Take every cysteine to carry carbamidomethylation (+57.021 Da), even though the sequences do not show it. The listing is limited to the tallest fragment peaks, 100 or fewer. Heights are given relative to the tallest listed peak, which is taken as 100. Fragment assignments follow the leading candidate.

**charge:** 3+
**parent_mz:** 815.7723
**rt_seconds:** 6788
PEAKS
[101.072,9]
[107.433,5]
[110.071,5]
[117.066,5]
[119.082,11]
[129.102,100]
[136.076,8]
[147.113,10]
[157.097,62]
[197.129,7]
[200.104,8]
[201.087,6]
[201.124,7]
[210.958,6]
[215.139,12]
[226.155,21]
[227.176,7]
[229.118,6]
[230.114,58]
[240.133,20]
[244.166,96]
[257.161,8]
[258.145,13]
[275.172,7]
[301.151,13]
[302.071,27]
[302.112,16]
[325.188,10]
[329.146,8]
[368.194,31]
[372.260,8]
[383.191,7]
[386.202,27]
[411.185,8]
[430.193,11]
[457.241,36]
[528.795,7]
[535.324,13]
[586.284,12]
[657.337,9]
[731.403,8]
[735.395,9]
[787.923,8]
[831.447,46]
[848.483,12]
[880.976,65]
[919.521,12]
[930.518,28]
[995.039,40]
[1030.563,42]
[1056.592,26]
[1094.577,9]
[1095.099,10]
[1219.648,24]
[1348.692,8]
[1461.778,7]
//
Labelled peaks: 147.113 -> y1 +K, 244.166 -> y2 +P, 372.260 -> y3 +K, 535.324 -> y4 +Y, 735.395 -> y6 +AE, 848.483 -> y7 +L, 919.521 -> y8 +A, 1056.592 -> y9 +H, 528.795 -> y9^2, 1219.648 -> y10 +Y, 1348.692 -> y11 +E, 1461.778 -> y12 +L, 831.447 -> y14^2 +SL, 880.976 -> y15^2 +V, 930.518 -> y16^2 +V, 995.039 -> y17^2 +E, 1030.563 -> y18^2 +A, 1094.577 -> y19^2 +Q, 157.097 -> b1 +(+43.01)-L, 258.145 -> b2 +T, 386.202 -> b3 +Q, 457.241 -> b4 +A, 586.284 -> b5 +E, 226.155 -> y2-H2O, 240.133 -> b2-H2O, 368.194 -> b3-H2O, 129.102 -> a1, 200.104 -> internal QA, 201.087 -> internal AE, 201.124 -> internal SL, 227.176 -> internal LL, 229.118 -> internal EV, 230.114 -> internal TQ, 301.151 -> internal TQA, 329.146 -> internal QAE, 430.193 -> internal TQAE, 101.072 -> immonium Q, 110.071 -> immonium H, 136.076 -> immonium Y
Candidate peptides:
- (+43.01)-LTQAEVVSLLEYHALAEYKPK | 90%
Mods: carbamylation on the N-terminus
Share of listed intensity explained: 85%
Cleavages seen: 18 of 20
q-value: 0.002
Measured neutral mass: 2444.295 Da
Order taken from the database: S8-L9, A16-E17

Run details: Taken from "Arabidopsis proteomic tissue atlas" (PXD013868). Species sampled: Arabidopsis thaliana. Recorded for this sample: strain: Columbia-0; genotype: wild type. Protease: trypsin. How were the spectra acquired? On Q Exactive HF, using HCD.